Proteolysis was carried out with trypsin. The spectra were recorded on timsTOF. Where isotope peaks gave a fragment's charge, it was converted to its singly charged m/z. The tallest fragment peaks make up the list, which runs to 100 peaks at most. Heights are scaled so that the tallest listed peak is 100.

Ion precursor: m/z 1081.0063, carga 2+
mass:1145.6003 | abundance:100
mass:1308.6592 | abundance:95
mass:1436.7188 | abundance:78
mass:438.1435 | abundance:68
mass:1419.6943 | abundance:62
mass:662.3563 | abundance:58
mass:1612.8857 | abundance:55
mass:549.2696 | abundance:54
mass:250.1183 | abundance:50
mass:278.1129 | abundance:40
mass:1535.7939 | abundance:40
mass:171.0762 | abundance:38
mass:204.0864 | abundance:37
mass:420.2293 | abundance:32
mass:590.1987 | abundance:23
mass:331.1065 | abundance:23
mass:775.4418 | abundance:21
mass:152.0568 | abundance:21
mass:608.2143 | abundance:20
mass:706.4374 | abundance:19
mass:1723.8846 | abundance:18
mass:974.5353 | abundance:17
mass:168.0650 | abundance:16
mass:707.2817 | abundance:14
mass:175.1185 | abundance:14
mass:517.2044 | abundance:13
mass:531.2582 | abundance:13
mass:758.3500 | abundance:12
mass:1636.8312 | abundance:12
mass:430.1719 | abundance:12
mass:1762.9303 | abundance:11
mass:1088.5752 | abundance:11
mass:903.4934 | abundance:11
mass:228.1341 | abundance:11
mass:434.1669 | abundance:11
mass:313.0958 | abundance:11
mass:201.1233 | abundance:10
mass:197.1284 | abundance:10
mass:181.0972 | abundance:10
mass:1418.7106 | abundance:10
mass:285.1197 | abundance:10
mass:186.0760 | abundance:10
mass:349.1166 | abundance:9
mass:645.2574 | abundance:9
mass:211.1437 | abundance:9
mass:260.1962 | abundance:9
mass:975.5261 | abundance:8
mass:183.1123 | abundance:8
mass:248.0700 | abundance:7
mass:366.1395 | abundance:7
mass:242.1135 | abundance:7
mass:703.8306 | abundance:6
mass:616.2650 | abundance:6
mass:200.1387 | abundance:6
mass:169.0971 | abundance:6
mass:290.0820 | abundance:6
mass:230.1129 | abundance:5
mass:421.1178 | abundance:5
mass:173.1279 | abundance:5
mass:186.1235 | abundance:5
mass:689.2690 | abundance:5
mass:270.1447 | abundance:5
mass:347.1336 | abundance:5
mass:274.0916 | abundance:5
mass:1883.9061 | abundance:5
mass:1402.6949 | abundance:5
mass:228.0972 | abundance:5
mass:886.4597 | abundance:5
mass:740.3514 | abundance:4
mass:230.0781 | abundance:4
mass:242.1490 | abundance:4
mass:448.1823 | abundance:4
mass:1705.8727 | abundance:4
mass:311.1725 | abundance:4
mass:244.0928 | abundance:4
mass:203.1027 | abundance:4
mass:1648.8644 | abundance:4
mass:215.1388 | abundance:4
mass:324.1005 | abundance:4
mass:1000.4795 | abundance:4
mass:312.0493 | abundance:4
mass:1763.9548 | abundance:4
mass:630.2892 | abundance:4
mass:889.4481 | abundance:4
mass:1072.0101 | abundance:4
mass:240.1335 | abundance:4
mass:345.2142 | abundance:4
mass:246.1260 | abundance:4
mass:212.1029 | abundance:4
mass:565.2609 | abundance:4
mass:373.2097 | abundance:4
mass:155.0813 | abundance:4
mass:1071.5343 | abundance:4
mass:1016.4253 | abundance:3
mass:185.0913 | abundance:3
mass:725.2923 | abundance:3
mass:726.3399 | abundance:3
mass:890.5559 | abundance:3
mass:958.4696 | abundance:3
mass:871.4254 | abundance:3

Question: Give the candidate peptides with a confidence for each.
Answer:
1. NYC[Carbamidomethyl]STVQYGNAQIIEC[Carbamidomethyl]LK	high

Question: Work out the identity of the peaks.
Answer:
* 1145.6003 = y(10)
* 1308.6592 = y(11)
* 1436.7188 = y(12)
* 438.1435 = b(3)
* 1419.6943 = y(12)-17
* 662.3563 = y(5)
* 549.2696 = y(4)
* 250.1183 = a(2)
* 278.1129 = b(2)
* 1535.7939 = y(13)
* 420.2293 = y(3)
* 331.1065 = internal C[Carbamidomethyl]ST-18
* 775.4418 = y(6)
* 608.2143 = b(5)-18
* 1723.8846 = y(15)
* 974.5353 = y(8)
* 707.2817 = b(6)-18
* 531.2582 = y(4)-18
* 1636.8312 = y(14)
* 1088.5752 = y(9)
* 903.4934 = y(7)
* 228.1341 = internal VQ
* 201.1233 = internal TV
* 1418.7106 = y(12)-18
* 349.1166 = internal C[Carbamidomethyl]ST
* 260.1962 = y(2)
* 183.1123 = internal TV-18
* 248.0700 = internal C[Carbamidomethyl]S
* 200.1387 = internal VQ-28
* 290.0820 = internal EC[Carbamidomethyl]
* 421.1178 = b(3)-17
* 173.1279 = internal TV-28
* 1883.9061 = y(16)
* 886.4597 = y(7)-17
* 242.1490 = internal QI
* 1705.8727 = y(15)-18
* 324.1005 = internal YC[Carbamidomethyl]
* 1072.0101 = prec-18^2
* 1071.5343 = y(9)-17
* 1016.4253 = b(8)
* 725.2923 = b(6)

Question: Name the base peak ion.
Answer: mz=1145.6003; ion=y(10); description=the last 10 residues (GNAQIIECLK), charge 1+

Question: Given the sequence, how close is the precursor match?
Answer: The m/z should be 1081.0063 in theory, so the error is 0.0 ppm.

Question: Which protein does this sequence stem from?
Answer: Golgi apparatus protein 1 (Glg1, Q61543), residues 828 to 845.